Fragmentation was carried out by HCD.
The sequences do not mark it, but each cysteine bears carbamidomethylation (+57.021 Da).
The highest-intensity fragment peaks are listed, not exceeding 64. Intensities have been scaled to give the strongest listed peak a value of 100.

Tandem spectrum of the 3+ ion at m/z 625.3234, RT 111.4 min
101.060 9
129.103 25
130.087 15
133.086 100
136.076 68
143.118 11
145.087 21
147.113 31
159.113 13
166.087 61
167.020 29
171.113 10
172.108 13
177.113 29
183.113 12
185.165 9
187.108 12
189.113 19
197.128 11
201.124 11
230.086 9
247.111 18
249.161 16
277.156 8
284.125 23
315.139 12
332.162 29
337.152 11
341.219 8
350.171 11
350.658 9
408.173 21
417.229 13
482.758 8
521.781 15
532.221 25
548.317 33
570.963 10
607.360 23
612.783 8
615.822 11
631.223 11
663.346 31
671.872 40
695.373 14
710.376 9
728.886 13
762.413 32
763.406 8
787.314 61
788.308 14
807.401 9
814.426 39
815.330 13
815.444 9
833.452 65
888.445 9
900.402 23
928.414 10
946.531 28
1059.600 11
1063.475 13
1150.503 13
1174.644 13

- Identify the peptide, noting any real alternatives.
  VM(ox)GNNPADLLAVDSRTGK
Assignment confidence: confident, 99%

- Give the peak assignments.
  833.452 y8; 671.872 y13^2+; 814.426 y16^2+; 548.317 y5; 762.413 y7; 663.346 y6; 147.113 y1; 946.531 y9; 129.103 y1-18; 532.221 b5; 284.125 int PAD; 247.111 b2; 130.087 y1-17; 728.886 y14^2+; 815.330 b8; 417.229 y8^2+; 1174.644 y11; 183.113 b2-64; 187.108 y2-17; 928.414 b9; 815.444 y8-18

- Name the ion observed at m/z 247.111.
  m/z 247.111 is assigned as b2, that is, the first 2 residues (VM), charge 1+.